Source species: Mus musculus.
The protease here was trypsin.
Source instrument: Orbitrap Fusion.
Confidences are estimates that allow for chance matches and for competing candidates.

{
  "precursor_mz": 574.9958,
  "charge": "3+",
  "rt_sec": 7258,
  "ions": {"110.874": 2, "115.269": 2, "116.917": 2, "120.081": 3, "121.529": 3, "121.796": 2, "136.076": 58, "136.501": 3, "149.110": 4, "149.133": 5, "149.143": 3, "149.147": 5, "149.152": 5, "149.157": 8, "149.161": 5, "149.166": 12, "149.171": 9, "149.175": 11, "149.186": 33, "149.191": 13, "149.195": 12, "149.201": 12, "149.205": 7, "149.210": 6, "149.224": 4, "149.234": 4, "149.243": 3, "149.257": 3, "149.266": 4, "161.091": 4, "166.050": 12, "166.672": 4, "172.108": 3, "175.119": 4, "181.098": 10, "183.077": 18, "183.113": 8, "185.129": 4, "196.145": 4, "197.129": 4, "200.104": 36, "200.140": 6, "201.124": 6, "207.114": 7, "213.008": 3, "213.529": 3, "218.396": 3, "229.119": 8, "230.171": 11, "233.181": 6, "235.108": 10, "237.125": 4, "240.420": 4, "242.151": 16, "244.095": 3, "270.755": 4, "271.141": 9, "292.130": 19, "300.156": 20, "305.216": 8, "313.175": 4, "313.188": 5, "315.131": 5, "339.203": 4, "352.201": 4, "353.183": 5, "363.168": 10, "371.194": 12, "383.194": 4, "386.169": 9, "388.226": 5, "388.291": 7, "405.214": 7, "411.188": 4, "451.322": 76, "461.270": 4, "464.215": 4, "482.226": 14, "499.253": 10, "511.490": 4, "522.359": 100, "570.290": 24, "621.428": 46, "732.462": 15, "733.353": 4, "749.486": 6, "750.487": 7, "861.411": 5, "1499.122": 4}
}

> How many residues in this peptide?
Length: 13 residues.

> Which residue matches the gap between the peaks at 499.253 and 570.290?
The residue mass of alanine (A) is 71.037, which matches the gap of 71.037.

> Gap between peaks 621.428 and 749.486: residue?
The step is 128.058; glutamine (Q) has residue mass 128.059 and matches it.

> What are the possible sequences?
AQADLAYQLQVAK(+304.21)
Confidence in the match: very strong

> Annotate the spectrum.
| m/z | ion |
|---|---|
| 136.076 | immonium Y |
| 172.108 | a2 |
| 183.077 | b2-NH3 |
| 185.129 | internal LA |
| 200.104 | b2 |
| 201.124 | internal DL-CO |
| 207.114 | internal AY-CO |
| 229.119 | internal DL |
| 235.108 | internal AY |
| 242.151 | internal QL |
| 271.141 | b3 |
| 292.130 | internal YQ |
| 300.156 | internal ADL |
| 305.216 | intact tag |
| 315.131 | internal QAD |
| 363.168 | internal AYQ |
| 371.194 | internal ADLA |
| 386.169 | b4 |
| 405.214 | internal YQL |
| 451.322 | y1 |
| 482.226 | b5-NH3 |
| 499.253 | b5 |
| 522.359 | y2 |
| 570.290 | b6 |
| 621.428 | y3 |
| 732.462 | y4-NH3 |
| 733.353 | b7 |
| 749.486 | y4 |
| 861.411 | b8 |

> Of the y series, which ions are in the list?
y1, y2, y3 and y4.

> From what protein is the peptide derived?
Flotillin-1 (Flot1, O08917), residues 232 to 244.

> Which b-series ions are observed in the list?
b2, b3, b4, b5, b6, b7 and b8.

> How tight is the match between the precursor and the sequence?
The calculated value is m/z 574.9952, and the resulting error is +1.1 ppm.